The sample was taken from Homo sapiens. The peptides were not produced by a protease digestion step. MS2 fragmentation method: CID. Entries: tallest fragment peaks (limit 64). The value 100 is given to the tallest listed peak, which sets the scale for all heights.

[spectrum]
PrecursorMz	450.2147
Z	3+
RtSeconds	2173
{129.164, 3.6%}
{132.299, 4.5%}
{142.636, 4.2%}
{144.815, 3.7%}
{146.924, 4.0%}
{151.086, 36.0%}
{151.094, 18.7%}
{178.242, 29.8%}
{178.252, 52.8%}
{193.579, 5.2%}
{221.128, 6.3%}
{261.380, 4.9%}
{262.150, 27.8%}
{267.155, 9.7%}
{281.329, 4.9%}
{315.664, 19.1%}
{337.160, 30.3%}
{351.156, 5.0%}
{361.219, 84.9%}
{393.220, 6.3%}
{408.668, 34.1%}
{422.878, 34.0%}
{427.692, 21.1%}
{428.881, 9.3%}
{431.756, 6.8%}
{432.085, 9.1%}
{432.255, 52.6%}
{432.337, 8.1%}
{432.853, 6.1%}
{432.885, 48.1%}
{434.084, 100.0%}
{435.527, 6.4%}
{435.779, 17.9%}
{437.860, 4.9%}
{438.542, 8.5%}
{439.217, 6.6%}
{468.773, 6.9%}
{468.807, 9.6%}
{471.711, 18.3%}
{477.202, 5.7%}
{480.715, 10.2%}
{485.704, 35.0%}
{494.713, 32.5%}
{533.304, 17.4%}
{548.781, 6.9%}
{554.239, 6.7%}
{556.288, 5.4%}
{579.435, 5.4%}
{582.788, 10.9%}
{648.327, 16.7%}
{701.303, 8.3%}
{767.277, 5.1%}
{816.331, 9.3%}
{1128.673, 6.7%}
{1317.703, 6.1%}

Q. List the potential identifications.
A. SM(ox)RYFDTAVSR
Certainty: 99%

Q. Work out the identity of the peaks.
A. y(2) (262.15), y(5)++ (267.16), y(6)-H2O++ (315.66), b(5)++ (351.16), y(3) (361.22), b(6)++ (408.67), precursor-CH4SO+++ (428.88), y(4) (432.26), b(8)-H2O++ (485.70), b(8)++ (494.71), y(5) (533.30), y(9)-H2O++ (548.78), b(4) (554.24), y(6) (648.33), b(5) (701.30), b(6) (816.33)

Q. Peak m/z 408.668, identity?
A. m/z 408.668, ion b(6)++, the first 6 residues (SMRYFD), charge 2+.

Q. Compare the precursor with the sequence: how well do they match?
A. Referenced to the computed m/z of 450.2153, the error is -1.4 ppm.

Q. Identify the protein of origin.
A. HLA class I histocompatibility antigen, C alpha chain (HLA-C, P10321), residues 28 to 38.

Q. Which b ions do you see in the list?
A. b4, b5, b6 and b8.